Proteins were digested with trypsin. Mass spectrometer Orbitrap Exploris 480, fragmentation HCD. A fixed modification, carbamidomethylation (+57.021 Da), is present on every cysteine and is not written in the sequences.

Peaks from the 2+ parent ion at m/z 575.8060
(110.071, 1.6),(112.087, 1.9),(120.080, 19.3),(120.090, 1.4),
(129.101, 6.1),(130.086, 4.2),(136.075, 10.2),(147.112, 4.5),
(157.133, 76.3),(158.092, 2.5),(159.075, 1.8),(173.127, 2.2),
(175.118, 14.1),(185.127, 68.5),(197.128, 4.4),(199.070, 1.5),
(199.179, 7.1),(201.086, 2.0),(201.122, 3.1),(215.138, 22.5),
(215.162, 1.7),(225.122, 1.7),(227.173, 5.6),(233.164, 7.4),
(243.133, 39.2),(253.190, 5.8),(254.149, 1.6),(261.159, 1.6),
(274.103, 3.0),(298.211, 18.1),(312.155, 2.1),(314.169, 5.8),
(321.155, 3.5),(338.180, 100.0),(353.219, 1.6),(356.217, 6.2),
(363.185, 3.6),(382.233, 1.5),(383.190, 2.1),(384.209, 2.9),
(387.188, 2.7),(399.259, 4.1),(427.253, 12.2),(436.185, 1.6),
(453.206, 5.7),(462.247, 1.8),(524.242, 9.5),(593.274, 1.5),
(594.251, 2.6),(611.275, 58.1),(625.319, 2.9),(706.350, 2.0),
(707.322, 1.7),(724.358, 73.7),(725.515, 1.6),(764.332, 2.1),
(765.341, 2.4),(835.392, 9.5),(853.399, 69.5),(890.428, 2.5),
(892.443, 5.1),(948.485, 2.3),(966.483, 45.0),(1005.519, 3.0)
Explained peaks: 338.180 y2, 157.133 a2, 724.358 y6, 853.399 y7, 185.127 b2, 611.275 y5, 966.483 y8, 243.133 int(LE), 215.138 int(LE-CO), 298.211 b3, 175.118 y1, 427.253 b4, 136.075 imm. Y, 524.242 y4, 835.392 y7-H2O, 199.179 int(LL-CO), 356.217 int(LLE), 453.206 y3, 227.173 int(LL), 399.259 a4, 321.155 y2-NH3, 201.122 int(IS), 274.103 int(SAD), 387.188 int(ISAD), 594.251 y5-NH3, 158.092 y1-NH3, 173.127 int(IS-CO), 706.350 y6-H2O, 112.087 imm. R-NH3, 159.075 int(SA), 225.122 int(LE-H2O), 436.185 y3-NH3
Potential peptides:
* ALLEISADYR (firm)
Mods: none
Formula: C51H83N13O17
Calculated monoisotopic mass: 1149.6030 Da
Mass error: -4.8 ppm
Matched intensity: 86%
Bonds covered: 8 of 9
Neutral mass: 1149.597 Da